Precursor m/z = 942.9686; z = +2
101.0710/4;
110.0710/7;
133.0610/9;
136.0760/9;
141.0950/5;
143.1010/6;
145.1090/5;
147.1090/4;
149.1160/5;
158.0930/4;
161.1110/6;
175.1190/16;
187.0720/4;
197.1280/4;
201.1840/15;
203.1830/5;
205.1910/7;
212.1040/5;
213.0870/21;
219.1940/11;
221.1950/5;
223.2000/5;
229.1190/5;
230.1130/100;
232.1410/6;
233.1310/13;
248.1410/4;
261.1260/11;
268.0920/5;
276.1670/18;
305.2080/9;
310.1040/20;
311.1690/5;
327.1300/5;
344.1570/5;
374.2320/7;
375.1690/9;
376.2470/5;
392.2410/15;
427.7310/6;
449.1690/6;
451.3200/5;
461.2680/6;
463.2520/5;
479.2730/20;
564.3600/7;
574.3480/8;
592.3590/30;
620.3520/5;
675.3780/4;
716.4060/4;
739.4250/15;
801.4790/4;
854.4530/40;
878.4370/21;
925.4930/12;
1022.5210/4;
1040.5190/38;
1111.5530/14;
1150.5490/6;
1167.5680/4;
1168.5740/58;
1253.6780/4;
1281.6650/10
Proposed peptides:
  (+304.21)-SSIFDADAGIM(+15.99)LNPN: secure, 99%
Elemental formula: C74[13C]7H129N20[15N]O28S | Theoretical neutral mass: 1883.9242 Da | Precursor error: -0.8 ppm | Backbone bonds with an ion: 13 of 14 | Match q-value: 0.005 | Protein's organism: Phaeodactylum tricornutum | Observed mass: 1883.923 Da | Stretches of unproven order: M11-L12
Marked peaks:
- 230.11: y2
- 1168.57: b9
- 854.45: b5
- 1040.52: b7
- 592.36: b3
- 213.09: y2-NH3
- 479.27: b2
- 739.43: b4
- 392.24: b1
- 1111.55: b8
- 233.13: internal IM(+15.99)-CO
- 925.49: b6
- 261.13: internal IM(+15.99)
- 1281.67: b10
- 375.17: internal M(+15.99)LN
- 133.06: y1
- 574.35: b3-H2O
- 564.36: a3
- 1150.55: b9-H2O
- 449.17: internal FDAD
- 461.27: b2-H2O
- 327.13: y3-NH3
- 212.10: y2-H2O
- 344.16: y3
- 1022.52: b7-H2O
- 187.07: internal DA

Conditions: Biological source: Phaeodactylum tricornutum. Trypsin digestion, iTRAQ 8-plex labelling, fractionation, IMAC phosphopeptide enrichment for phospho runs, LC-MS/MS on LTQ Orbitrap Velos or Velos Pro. The proteins underwent trypsin digestion. The mass spectrometer used for acquisition was LTQ Orbitrap Velos.